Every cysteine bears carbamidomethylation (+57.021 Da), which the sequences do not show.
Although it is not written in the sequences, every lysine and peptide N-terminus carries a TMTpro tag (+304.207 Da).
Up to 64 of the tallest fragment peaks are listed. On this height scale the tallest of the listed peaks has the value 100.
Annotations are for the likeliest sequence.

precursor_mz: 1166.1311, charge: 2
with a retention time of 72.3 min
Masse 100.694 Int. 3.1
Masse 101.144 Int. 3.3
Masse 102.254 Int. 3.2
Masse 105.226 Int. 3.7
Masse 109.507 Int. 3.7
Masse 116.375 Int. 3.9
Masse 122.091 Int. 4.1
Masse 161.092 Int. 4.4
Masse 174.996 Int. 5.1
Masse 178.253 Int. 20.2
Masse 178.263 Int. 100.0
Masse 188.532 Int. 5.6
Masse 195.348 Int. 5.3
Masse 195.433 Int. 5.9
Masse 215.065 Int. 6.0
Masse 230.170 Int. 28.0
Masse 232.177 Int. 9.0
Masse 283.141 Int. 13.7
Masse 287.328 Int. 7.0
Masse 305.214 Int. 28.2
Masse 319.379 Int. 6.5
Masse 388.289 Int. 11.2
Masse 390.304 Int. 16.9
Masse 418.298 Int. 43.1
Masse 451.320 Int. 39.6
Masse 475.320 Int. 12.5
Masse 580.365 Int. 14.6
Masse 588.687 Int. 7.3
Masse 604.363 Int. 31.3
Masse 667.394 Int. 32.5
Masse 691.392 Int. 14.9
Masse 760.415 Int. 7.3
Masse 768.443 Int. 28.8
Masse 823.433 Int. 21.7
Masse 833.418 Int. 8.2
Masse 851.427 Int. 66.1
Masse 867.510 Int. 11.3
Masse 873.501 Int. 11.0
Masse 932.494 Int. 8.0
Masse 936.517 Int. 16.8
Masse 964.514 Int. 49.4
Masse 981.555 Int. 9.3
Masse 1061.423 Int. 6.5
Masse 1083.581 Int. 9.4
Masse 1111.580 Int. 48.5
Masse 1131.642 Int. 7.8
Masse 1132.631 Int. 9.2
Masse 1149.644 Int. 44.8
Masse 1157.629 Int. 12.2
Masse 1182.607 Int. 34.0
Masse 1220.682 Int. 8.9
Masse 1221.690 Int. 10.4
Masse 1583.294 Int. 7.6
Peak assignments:
283.141  internal PAN
305.214  cleaved tag
390.304  a1
418.298  b1
451.320  y1
475.320  b2
580.365  y2
604.363  b3
667.394  y3
691.392  b4
768.443  y4
823.433  a5
833.418  b5-H2O
851.427  b5
867.510  y5
936.517  a6
964.514  b6
981.555  y6
1083.581  a7
1111.580  b7
1131.642  y8-H2O
1149.644  y8
1182.607  b8
1220.682  y9
1221.690  y9 iso1
Interpretation: LGESCIFAPANVTSEK [confident, 99%]
Modified residues: only the fixed ones | Molecular formula: C90[13C]14H169N21[15N]4O32S | Mass error: +1.7 ppm | Matched intensity: 67% | Bonds covered: 14 of 15 | Protein match: 3-hydroxyacyl-CoA dehydrogenase type-2 (Hsd17b10, O08756) | Position in protein: 54-69 | Species: Mus musculus | Precursor neutral mass: 2330.248 Da | Residues whose order the peaks leave open: P9-A10

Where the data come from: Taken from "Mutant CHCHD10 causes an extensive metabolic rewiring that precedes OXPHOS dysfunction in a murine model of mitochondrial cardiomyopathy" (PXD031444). Taxon: Mus musculus. Proteolysis: trypsin. How were the spectra acquired? On Orbitrap Fusion Lumos, using HCD.